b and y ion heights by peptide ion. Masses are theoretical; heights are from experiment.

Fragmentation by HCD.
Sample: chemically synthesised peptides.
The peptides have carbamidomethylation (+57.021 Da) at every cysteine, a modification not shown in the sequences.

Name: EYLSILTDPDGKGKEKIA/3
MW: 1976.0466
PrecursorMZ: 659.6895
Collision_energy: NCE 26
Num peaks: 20
203.14 20 y2
293.11 280 b2
331.23 10 y3
406.20 60 b3
415.76 20 y8++
493.23 40 b4
521.80 310 y10++
579.31 120 y11++
606.31 30 b5
629.84 420 y12++
645.39 20 y6
686.38 999 y13++
742.92 380 y14++
786.44 729 y15++
830.51 20 y8
842.98 390 y16++
924.51 20 y17++
935.47 10 b8
1042.59 60 y10
1258.66 10 y12

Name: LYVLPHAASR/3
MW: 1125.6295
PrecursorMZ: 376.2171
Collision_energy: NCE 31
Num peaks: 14
175.12 120 y1
262.15 20 y2
271.15 629 y5++
277.15 70 b2
319.67 999 y6++
333.19 100 y3
376.21 130 y7++
404.23 470 y4
425.75 30 y8++
507.28 20 y9++
541.28 230 y5
638.34 829 y6
751.42 120 y7
850.49 10 y8

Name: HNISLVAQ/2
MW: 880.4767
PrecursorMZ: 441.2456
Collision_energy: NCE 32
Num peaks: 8
147.08 999 y1
218.11 579 y2
252.11 460 b2
365.19 310 b3
452.23 270 b4
565.31 470 b5
664.38 260 b6
735.41 80 b7

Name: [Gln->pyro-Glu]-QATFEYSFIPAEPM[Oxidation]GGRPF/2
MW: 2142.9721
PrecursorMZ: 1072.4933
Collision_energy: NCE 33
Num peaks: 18
263.14 40 y2
284.12 80 b3
419.24 10 y3
431.19 629 b4
476.26 20 y4
533.28 40 y5
537.76 20 y10++
560.24 849 b5
723.30 140 b6
777.37 260 y7
810.33 60 b7
906.41 40 y8
977.45 20 y9
1074.50 999 y10
1187.59 110 y11
1334.66 40 y12
1421.69 40 y13
1584.75 20 y14